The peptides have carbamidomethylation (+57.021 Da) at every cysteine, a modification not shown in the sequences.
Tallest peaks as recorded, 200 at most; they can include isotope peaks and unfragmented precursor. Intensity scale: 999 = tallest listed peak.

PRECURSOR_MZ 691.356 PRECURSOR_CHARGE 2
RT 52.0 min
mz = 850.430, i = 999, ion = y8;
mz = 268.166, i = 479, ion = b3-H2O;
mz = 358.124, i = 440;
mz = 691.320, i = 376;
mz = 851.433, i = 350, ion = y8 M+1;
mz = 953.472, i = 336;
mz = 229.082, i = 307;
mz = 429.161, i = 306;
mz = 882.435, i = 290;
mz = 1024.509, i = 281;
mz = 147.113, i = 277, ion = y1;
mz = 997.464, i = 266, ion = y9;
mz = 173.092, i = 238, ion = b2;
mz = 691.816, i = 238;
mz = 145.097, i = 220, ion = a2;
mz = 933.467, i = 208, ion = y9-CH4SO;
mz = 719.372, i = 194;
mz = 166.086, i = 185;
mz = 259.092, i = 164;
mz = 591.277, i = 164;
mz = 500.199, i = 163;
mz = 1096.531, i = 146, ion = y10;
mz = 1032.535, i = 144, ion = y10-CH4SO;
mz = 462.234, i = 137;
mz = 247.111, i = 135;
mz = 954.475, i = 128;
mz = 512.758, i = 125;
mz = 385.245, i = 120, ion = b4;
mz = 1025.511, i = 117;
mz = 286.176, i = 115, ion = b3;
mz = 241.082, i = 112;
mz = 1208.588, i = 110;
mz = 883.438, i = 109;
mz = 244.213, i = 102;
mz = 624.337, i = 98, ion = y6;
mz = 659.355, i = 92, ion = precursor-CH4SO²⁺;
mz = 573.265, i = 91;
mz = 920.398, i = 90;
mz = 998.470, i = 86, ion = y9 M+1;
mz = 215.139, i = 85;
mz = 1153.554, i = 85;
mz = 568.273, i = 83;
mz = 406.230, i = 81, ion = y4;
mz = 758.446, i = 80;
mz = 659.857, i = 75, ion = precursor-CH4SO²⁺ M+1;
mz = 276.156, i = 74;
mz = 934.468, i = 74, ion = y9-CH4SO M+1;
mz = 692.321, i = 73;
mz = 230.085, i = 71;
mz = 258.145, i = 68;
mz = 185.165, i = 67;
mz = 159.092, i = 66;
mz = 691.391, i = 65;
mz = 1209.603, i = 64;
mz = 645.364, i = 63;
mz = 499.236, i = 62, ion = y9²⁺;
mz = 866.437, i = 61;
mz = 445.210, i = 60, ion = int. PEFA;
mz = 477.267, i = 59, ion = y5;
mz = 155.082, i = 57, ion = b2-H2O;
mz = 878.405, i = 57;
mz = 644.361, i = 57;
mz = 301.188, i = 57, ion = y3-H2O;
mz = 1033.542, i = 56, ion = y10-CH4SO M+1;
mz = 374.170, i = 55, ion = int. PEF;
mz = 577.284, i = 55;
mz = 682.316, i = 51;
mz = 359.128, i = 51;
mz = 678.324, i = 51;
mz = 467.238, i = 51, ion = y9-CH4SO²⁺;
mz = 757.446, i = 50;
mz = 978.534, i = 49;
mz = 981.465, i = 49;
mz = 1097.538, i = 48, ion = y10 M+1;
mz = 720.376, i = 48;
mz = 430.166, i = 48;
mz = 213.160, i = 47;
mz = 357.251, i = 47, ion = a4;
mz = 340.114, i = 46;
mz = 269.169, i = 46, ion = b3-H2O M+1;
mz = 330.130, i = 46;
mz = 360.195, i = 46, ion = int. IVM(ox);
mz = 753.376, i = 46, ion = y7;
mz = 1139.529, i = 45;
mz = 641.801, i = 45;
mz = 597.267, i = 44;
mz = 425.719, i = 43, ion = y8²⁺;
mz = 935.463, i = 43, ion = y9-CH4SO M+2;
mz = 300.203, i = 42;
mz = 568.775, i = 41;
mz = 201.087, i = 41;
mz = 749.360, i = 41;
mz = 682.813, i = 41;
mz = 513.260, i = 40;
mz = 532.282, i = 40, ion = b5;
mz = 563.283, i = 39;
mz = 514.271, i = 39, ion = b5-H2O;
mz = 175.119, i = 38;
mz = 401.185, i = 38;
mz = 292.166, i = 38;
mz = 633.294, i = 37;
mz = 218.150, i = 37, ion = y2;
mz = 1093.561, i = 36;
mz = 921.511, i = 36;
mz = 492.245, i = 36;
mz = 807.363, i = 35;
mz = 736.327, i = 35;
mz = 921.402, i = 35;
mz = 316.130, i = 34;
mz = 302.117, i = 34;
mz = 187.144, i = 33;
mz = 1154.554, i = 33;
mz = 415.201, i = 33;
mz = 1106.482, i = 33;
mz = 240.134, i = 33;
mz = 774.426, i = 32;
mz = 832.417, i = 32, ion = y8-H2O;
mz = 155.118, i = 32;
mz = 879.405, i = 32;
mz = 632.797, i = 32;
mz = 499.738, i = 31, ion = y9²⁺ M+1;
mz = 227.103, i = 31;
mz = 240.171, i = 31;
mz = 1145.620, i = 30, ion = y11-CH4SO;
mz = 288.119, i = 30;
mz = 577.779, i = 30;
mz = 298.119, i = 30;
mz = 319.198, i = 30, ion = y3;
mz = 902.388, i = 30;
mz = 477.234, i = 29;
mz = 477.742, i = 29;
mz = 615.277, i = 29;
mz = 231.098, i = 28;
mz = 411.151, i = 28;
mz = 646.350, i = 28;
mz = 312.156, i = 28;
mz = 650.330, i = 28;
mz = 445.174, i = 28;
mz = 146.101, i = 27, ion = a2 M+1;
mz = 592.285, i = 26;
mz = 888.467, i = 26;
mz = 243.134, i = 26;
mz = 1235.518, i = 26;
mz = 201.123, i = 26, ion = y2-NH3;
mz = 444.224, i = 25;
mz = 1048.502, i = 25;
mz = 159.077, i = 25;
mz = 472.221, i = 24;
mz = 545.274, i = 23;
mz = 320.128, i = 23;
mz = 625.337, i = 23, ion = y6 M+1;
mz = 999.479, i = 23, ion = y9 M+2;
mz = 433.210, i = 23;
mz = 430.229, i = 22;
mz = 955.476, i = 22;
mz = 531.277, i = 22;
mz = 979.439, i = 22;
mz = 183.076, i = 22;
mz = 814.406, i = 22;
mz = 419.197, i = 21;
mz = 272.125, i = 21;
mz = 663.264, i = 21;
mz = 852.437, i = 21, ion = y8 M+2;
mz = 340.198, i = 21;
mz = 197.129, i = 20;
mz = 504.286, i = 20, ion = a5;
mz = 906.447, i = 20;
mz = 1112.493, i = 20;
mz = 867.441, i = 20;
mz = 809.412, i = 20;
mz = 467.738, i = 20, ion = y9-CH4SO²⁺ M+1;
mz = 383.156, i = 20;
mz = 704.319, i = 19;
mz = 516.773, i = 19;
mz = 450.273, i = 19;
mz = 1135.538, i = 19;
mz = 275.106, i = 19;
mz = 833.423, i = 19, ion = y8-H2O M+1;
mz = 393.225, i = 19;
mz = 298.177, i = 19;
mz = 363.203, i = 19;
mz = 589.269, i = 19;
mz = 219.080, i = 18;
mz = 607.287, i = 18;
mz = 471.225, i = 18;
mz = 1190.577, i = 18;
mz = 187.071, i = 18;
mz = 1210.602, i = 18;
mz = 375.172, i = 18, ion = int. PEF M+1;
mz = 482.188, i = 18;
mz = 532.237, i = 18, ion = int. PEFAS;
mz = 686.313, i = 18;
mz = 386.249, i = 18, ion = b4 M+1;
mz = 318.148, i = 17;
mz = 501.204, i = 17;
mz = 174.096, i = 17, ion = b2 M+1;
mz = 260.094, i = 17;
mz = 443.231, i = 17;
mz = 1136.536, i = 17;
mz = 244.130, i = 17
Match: ATIVM(ox)PEFASTAK
Certainty: very high
Other possibilities: none in contention
Modifications: oxidation on M5 | Calculated monoisotopic mass: 1380.6959 Da | Explained intensity: 37% | Cleavages seen: 11 of 12 | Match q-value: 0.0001 | Neutral mass: 1380.697 Da
Likely interfering peptide: TADDGYILTEGPK [z=2] - b3 = 288.119, y4 = 430.229, y5 = 531.277, y6 = 644.361, y7 = 757.446

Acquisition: The analysed material came from Entamoeba histolytica HM-1:IMSS. The sample: strain: HM-1:IMSS; material: trophozoites; genotype: empty vector (pEhEx-HA mock); treatment: DSP crosslinking; medium: BIS medium; extract: anti-HA co-immunoprecipitation eluate. The digest was prepared with trypsin. Tandem mass spectra were obtained on Orbitrap Fusion Lumos.